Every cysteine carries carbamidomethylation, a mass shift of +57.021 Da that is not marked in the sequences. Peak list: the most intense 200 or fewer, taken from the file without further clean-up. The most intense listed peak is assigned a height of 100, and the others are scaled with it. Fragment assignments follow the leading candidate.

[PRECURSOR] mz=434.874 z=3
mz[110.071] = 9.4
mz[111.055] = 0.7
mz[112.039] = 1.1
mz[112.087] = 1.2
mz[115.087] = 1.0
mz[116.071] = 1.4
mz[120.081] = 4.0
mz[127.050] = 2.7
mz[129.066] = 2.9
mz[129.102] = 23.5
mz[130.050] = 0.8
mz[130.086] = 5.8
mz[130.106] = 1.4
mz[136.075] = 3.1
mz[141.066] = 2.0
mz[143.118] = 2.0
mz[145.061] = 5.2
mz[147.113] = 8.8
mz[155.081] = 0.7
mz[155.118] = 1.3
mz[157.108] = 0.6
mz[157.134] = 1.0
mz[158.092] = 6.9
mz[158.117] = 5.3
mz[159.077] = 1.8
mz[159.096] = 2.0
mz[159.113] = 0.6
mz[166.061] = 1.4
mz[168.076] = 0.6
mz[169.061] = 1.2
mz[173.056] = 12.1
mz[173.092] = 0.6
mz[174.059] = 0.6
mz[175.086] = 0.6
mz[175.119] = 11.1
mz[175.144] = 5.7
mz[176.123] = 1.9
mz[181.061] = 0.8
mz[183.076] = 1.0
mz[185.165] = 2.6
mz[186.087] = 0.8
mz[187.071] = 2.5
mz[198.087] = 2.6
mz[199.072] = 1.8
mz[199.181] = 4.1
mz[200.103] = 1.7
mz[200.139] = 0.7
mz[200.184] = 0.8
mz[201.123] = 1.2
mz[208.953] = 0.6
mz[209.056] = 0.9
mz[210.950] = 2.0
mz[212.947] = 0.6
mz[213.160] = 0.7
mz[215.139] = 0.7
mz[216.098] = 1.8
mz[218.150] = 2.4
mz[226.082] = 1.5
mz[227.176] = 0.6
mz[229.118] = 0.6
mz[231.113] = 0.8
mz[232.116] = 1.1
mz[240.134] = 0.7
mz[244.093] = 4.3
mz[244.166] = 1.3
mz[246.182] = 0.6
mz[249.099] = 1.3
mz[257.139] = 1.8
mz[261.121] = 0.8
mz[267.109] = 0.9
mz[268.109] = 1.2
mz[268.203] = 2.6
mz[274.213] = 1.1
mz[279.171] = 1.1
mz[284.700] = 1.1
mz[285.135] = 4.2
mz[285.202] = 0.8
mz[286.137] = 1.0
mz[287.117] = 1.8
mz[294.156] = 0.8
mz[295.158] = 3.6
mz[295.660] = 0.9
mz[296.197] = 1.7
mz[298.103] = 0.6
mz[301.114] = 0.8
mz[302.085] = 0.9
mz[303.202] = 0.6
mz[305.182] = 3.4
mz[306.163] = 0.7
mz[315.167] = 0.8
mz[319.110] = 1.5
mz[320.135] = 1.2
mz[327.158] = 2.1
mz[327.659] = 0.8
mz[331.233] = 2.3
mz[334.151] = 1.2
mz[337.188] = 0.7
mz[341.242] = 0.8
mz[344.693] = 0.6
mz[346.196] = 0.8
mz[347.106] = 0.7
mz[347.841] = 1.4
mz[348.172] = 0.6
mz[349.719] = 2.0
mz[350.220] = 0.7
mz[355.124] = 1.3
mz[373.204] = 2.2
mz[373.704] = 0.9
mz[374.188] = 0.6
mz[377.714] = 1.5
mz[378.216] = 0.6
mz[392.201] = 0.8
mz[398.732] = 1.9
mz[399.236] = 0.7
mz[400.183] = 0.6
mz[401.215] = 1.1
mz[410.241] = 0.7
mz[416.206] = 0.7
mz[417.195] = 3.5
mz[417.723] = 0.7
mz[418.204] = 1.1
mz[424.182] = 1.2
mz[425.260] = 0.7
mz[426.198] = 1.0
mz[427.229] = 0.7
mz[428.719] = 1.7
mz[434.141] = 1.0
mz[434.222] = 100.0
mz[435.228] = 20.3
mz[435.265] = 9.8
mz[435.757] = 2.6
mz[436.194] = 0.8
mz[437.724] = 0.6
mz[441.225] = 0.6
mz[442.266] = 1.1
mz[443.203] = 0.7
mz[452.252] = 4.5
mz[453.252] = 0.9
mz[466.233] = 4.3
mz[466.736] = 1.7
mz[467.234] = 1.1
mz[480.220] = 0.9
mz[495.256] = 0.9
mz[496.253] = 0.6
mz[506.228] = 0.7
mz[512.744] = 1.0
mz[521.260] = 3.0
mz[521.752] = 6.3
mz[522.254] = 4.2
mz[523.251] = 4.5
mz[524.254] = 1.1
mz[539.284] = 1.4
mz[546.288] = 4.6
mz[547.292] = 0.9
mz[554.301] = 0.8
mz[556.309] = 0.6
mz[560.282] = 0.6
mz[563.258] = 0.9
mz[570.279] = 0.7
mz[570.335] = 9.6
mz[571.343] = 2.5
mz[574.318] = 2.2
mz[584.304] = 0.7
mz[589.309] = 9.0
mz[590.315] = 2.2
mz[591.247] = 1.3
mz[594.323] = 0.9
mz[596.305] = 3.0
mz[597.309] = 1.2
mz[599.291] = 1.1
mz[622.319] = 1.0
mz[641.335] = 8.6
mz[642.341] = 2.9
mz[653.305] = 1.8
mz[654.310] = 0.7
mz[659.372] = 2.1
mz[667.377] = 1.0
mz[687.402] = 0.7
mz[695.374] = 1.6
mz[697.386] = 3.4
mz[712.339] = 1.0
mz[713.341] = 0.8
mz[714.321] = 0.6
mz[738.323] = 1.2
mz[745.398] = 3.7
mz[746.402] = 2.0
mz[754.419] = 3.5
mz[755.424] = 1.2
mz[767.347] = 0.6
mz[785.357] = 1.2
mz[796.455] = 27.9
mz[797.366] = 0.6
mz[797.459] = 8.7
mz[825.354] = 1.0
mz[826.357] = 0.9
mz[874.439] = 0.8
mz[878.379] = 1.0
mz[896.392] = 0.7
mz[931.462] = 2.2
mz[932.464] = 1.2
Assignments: 147.113 y(1) +K | 218.150 y(2) +A | 305.182 y(3) +S | 452.252 y(4) +F | 589.309 y(5) +H | 295.158 y(5)^2+ | 344.693 y(6)^2+ +V | 745.398 y(7) +G | 373.204 y(7)^2+ | 874.439 y(8) +E | 437.724 y(8)^2+ | 931.462 y(9) +G | 466.233 y(9)^2+ | 173.056 b(2) +DG | 244.093 b(3) +A | 129.102 y(1)-H2O | 130.086 y(1)-NH3 | 200.139 y(2)-H2O | 201.123 y(2)-NH3 | 428.719 y(8)-H2O^2+ | 521.260 y(10)-H2O^2+ | 521.752 y(10)-NH3^2+ | 226.082 b(3)-H2O | 355.124 b(4)-NH3 | 145.061 a(2) | 216.098 a(3) | 286.137 EGV internal | 294.156 GVH internal | 441.225 GVHF internal | 443.203 HFSA internal | 110.071 imm(H) | 120.081 imm(F) | 130.106 y(1)-H2O iso1 | 174.059 b(2) iso1 | 295.660 y(5)^2+ iso1 | 373.704 y(7)^2+ iso1 | 453.252 y(4) iso1 | 466.736 y(9)^2+ iso1 | 467.234 y(9)^2+ iso2 | 522.254 y(10)-NH3^2+ iso1 | 590.315 y(5) iso1 | 746.402 y(7) iso1 | 932.464 y(9) iso1
Interpretation: DGAQGEGVHFSAK
Chance of being right: 0.99
Intensity explained: 27%; Bonds covered: 11 of 12; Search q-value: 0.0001

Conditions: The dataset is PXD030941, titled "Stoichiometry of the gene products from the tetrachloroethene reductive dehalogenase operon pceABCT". The sample analysed here came from Dehalobacter restrictus. Proteolysis: trypsin. MS instrument: Orbitrap Exploris 480 | fragmentation: HCD.